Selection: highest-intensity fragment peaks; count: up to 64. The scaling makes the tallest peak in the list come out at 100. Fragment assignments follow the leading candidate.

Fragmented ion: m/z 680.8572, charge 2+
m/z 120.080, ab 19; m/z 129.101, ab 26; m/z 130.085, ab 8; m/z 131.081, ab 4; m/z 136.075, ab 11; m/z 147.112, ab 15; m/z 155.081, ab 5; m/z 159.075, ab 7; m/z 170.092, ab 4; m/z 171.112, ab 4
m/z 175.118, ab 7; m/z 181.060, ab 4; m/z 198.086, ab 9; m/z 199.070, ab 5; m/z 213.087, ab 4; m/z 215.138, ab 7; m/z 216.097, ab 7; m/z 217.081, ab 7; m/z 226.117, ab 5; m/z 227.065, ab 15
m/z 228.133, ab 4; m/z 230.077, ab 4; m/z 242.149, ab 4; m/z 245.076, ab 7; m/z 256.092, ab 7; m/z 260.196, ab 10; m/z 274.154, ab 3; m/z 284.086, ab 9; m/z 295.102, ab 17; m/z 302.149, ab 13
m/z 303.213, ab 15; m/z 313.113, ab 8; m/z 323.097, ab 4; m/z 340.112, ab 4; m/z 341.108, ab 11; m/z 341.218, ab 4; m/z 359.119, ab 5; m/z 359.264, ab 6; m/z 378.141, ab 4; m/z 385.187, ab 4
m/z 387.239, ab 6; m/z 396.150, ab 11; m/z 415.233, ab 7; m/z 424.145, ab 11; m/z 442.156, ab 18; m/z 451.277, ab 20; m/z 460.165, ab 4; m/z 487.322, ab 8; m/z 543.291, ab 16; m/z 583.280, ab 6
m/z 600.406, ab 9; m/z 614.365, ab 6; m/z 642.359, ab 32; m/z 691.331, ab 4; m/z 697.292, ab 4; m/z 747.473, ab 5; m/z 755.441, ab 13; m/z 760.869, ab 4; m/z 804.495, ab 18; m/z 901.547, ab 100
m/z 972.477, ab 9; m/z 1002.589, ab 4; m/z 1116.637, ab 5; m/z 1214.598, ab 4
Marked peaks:
120.080: immonium F
129.101: y1-H2O
130.085: y1-NH3
131.081: int. GT-CO
147.112: y1
155.081: int. PG
159.075: int. GT
198.086: int. GGT-H2O
216.097: int. GGT
217.081: a2
227.065: b2-H2O
228.133: int. QV
230.077: int. DGG
242.149: int. LQ
245.076: b2
260.196: y2
284.086: b3-H2O
302.149: int. PGF
341.108: b4-H2O
341.218: int. LQV
359.119: b4
359.264: y3
415.233: int. PGFL
442.156: b5-H2O
451.277: y8++
460.165: b5
487.322: y4
543.291: int. PGFLQ
600.406: y5
642.359: int. PGFLQV
747.473: y6
804.495: y7
901.547: y8
1002.589: y9
1116.637: y11
1214.598: b12
Possible peptides:
1. EDGGTPGFLQVIK 0.99
Mods: none | Elemental formula: C61H97N15O20 | Precursor mass error: -2.6 ppm | Share of listed intensity explained: 70% | Cleavages seen: 10 of 12 | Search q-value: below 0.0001 | Protein: Aminotransferase, class V (Fjoh_2795, A5FG50) | Location: 305-317 | Organism: Flavobacterium johnsoniae | Order taken from the database: E1-D2

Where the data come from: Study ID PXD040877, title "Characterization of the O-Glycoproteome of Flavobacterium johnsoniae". Organism(s): Flavobacterium johnsoniae UW101. Sample conditions: strain: UW101; extract: SDS-PAGE gel bands, trypsin digest. Digestion of the proteins employed trypsin. Run on Orbitrap Fusion Lumos.